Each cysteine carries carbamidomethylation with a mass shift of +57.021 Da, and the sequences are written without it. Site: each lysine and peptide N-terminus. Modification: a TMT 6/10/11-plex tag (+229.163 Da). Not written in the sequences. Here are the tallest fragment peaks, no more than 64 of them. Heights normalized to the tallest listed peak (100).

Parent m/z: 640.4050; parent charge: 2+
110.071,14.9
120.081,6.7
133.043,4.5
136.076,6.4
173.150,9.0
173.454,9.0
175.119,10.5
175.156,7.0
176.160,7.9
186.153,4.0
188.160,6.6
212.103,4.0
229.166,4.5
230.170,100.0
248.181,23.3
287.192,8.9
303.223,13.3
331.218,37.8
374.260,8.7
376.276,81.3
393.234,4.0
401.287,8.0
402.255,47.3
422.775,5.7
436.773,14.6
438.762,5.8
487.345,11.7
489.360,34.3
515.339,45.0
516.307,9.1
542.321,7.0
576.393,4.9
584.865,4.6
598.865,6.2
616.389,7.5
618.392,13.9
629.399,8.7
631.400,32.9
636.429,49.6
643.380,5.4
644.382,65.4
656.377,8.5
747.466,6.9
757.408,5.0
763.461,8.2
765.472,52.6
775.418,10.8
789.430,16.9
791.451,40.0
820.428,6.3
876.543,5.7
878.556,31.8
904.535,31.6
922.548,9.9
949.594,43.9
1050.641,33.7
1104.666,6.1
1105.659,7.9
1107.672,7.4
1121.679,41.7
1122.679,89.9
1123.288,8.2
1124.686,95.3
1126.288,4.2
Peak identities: y1 +K at 376.276, y2 +L at 489.360, y3 +F at 636.429, y4 +E at 765.472, y5 +I at 878.556, y6 +A at 949.594, b1 +T at 331.218, b2 +A at 402.255, b3 +I at 515.339, b4 +E at 644.382, b5 +F at 791.451, b6 +L at 904.535, y4-H2O at 747.466, a1 at 303.223, a2 at 374.260, a3 at 487.345, a4 at 616.389, a5 at 763.461, a6 at 876.543, p-H2O++ at 631.400, imm F at 120.081, cleaved tag at 230.170
Interpretation: TAIEFLK 0.99
Modifications: only the fixed ones
Elemental formula: C55[13C]8H104N10[15N]2O15
Monoisotopic mass: 1278.7953 Da
Precursor error: +0.1 ppm
Explained intensity: 57%
Species: Homo sapiens
Observed mass: 1278.795 Da
Stretches of unproven order: none

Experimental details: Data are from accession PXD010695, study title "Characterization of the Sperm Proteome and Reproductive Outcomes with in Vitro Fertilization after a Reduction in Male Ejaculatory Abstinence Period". The sample derives from Homo sapiens. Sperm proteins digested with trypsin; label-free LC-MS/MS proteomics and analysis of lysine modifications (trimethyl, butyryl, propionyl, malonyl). The proteins underwent trypsin digestion. Spectra were recorded on Orbitrap Fusion using HCD fragmentation.